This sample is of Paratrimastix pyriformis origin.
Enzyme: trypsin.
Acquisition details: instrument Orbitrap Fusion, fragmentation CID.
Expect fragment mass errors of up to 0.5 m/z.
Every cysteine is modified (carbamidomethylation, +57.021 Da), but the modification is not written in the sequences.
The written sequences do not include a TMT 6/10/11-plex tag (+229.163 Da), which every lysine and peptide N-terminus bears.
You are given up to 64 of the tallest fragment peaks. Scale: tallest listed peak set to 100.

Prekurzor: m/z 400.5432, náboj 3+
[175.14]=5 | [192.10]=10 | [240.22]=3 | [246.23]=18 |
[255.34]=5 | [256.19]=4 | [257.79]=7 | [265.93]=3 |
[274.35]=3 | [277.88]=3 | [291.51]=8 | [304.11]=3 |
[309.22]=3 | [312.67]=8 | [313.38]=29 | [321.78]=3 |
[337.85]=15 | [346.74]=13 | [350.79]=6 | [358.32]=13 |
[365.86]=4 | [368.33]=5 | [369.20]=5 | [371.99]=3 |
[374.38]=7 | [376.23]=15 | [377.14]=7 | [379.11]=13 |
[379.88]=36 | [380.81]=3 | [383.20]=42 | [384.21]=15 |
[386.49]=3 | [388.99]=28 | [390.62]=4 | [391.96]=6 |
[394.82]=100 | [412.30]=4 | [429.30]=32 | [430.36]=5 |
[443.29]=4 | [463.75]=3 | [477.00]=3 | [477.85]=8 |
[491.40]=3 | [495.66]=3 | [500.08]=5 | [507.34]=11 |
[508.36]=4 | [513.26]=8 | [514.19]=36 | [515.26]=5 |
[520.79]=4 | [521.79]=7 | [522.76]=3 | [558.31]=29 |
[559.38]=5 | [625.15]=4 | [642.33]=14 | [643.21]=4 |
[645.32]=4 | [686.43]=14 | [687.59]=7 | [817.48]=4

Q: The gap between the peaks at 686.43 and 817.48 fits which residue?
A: That is a gap of 131.05, so it matches methionine (M) (residue mass 131.04).

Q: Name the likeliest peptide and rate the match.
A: QAEQMHAR [0.99]

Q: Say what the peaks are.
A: y1 175.14 | y3++ 192.10 | y2 246.23 | y5++ 321.78 | b1 358.32 | y3 383.20 | y3 isotope 384.21 | precursor-H2O+++ 394.82 | b2-NH3 412.30 | b2 429.30 | b2 isotope 430.36 | b6++ 477.85 | b7++ 513.26 | y4 514.19 | y4 isotope 515.26 | b3 558.31 | b3 isotope 559.38 | y5 642.33 | y5 isotope 643.21 | b4 686.43 | b4 isotope 687.59 | b5 817.48

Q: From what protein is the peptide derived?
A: Rubrerythrin family protein (PAPYR_10151, A0ABQ8U6J6), residues 109 to 116.